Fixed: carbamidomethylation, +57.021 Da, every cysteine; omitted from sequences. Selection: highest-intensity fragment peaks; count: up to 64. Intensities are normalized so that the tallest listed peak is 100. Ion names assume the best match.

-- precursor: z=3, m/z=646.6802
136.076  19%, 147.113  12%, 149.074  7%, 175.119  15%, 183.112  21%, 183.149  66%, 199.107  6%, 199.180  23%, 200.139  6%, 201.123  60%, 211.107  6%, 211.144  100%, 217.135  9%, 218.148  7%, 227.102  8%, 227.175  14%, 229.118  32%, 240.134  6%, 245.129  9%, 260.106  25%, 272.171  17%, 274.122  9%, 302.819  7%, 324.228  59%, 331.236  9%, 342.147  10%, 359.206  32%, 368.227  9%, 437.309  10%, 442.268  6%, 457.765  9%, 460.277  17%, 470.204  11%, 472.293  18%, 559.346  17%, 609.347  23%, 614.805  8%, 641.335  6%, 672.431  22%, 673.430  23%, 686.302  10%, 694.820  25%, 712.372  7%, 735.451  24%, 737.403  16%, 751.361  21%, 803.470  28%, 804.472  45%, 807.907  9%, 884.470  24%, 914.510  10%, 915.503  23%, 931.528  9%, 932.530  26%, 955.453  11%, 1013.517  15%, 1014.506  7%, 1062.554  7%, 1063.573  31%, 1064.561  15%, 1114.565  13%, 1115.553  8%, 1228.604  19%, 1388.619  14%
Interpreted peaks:
175.119,y_1+ +R
272.171,y_2+ +P
359.206,y_3+ +S
472.293,y_4+ +L
609.347,y_5+ +H
737.403,y_6+ +Q
884.470,y_7+ +F
1013.517,y_8+ +E
1114.565,y_9+ +T
1228.604,y_10+ +N
614.805,y_10++
1388.619,y_11+ +C
694.820,y_11++
751.361,y_12++ +I
807.907,y_13++ +I
211.144,b_2+ +(+26.02)-LA
324.228,b_3+ +L
437.309,b_4+ +I
686.302,y_11-NH3++
183.149,a_2+
183.112,internal LS-H2O
199.180,internal LI-CO
201.123,internal LS
227.175,internal LI
274.122,internal IC
First choice: (+26.02)-LALIICNTEFQHLSPR
Match confidence: 0.85
Modified residues: an acetaldehyde adduct on the N-terminus; Cleavages seen: 14 of 15; Protein: Caspase-1 (Casp1, P29452); Protein positions: 163-178; Precursor neutral mass: 1937.019 Da

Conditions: The sample material stems from Mus musculus. The sample: strain: C57BL/6; material: jejunum enterocytes. Peptides were generated by digestion with trypsin. Ions fragmented via HCD.